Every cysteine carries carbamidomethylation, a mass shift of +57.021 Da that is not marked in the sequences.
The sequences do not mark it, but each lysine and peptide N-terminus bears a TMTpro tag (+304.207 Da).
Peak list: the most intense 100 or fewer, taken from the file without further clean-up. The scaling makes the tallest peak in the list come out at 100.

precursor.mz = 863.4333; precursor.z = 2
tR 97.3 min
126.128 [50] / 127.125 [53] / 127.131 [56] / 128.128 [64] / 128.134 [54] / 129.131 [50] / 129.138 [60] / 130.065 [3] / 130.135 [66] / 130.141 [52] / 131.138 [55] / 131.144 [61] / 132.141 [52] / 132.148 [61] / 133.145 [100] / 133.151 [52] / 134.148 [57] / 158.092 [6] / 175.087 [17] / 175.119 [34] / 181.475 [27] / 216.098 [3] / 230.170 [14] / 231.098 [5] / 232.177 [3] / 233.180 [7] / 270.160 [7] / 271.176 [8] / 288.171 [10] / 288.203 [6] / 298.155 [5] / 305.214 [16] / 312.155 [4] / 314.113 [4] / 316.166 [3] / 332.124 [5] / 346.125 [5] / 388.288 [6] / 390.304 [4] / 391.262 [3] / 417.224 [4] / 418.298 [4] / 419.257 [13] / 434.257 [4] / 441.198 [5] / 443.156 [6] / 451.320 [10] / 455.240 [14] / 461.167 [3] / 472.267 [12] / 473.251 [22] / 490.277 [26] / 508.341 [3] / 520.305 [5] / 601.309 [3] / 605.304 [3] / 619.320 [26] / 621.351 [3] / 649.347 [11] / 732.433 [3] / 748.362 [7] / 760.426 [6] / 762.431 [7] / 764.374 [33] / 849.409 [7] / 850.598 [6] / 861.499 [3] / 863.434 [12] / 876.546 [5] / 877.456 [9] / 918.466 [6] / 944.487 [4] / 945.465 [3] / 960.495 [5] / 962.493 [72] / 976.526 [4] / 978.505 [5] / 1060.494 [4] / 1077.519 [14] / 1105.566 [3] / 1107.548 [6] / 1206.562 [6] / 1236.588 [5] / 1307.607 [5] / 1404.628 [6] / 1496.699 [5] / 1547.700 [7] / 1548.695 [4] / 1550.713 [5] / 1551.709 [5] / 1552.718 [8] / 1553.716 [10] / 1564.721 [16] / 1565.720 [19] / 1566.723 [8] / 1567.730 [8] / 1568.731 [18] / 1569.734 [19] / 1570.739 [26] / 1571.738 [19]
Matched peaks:
175.119	y1
288.203	y2
490.277	y3
619.320	y4
748.362	y5
849.409	y6
962.493	y7
1077.519	y8
1206.562	y9
1307.607	y10
419.257	b1
520.305	b2
649.347	b3
764.374	b4
877.456	b5
978.505	b6
1107.548	b7
1236.588	b8
158.092	y1-NH3
271.176	y2-NH3
472.267	y3-H2O
473.251	y3-NH3
601.309	y4-H2O
944.487	y7-H2O
945.465	y7-NH3
1060.494	y8-NH3
960.495	b6-H2O
391.262	a1
621.351	a3
863.434	parent++
231.098	int(TE)
288.171	int(W[Oxidation]L-CO)
314.113	int(EW[Oxidation]-H2O)
316.166	int(W[Oxidation]L)
332.124	int(EW[Oxidation])
346.125	int(TED)
443.156	int(EEW[Oxidation]-H2O)
461.167	int(EEW[Oxidation])
305.214	tag ion
126.128	reporter ion
127.125	reporter ion
127.131	reporter ion
128.128	reporter ion
128.134	reporter ion
129.131	reporter ion
129.138	reporter ion
130.135	reporter ion
130.141	reporter ion
131.138	reporter ion
131.144	reporter ion
132.141	reporter ion
132.148	reporter ion
133.145	reporter ion
133.151	reporter ion
134.148	reporter ion
Suggested sequence: NTEDLTEEW[Oxidation]LR 90%
PTMs: oxidation on W9
Chemical formula: C68[13C]7H117N17[15N]2O27
Calculated monoisotopic mass: 1724.8542 Da
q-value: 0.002

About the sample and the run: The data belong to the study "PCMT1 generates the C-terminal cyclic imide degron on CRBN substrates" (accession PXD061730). The study covers Homo sapiens and Mus musculus. The sample: run type: fraction series; material: hippocampus; tmt channels: wild type and Crbn knockout mice (4 each); fraction: 14. The digesting enzyme was trypsin. Fragment spectra were generated by HCD and measured on Orbitrap Eclipse.